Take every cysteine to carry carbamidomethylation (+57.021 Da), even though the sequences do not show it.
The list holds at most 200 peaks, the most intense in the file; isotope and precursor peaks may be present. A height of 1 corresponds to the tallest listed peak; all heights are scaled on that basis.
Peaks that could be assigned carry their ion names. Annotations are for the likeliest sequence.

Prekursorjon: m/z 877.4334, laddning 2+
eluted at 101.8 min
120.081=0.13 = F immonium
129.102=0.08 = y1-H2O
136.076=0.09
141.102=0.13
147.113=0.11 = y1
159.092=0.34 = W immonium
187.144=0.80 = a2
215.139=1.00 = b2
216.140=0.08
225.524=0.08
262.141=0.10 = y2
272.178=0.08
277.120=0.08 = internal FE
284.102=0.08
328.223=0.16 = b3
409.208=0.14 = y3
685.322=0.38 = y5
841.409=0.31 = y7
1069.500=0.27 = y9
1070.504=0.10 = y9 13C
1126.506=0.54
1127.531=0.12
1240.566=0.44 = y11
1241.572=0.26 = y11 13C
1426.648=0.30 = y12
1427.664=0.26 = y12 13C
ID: TIIWNGPMGVFEFDK [99%]
Modifications: none; Molecular formula: C83H120N18O22S; Calculated mass: 1752.8545 Da; Precursor mass error: -1.3 ppm; Explained intensity: 82%; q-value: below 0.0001; From protein: Phosphoglycerate kinase (A0A3Q7HGJ9); Order not fixed by the main ion series: T1-I2, N5-G6, P7-M8, G9-V10, F11-E12

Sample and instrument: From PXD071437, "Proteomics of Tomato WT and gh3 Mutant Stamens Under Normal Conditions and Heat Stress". The sample under study is from Solanum lycopersicum. Proteolytic enzyme: trypsin. Analysis was carried out on Q Exactive.